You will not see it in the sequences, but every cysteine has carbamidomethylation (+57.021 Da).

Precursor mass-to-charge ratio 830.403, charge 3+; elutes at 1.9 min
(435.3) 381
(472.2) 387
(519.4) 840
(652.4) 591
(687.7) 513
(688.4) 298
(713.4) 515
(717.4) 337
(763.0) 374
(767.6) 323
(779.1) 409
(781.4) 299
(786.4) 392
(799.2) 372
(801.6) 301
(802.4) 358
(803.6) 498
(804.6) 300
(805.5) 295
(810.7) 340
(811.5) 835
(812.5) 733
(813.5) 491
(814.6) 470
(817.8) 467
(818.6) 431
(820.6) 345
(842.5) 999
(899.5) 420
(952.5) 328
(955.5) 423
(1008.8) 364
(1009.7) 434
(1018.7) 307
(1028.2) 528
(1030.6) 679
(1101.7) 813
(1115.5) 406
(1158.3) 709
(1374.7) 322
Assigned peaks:
435.3 → y3 +FLR
713.4 → y5 +DY
842.5 → y6 +E
955.5 → y7 +L
1115.5 → y8 +C
717.4 → b7
652.4 → b13++
1374.7 → b14 +A
687.7 → b14++
1028.2 → b19++
1101.7 → b20++ +F
1158.3 → b21++ +L
Interpretation: YQGVVGLEGDTLAACLEDYFLR, probability 0.90
Modified residues: only the fixed ones
Elemental formula: C111H169N27O36S
Theoretical neutral mass: 2488.1944 Da
Observed mass: 2488.187 Da

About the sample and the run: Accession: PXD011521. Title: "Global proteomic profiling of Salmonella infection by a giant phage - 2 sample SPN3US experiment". The sample was digested using trypsin. The experiment used LTQ Orbitrap Velos as its mass spectrometer. MS2 resolution: low (0.5 m/z tolerance).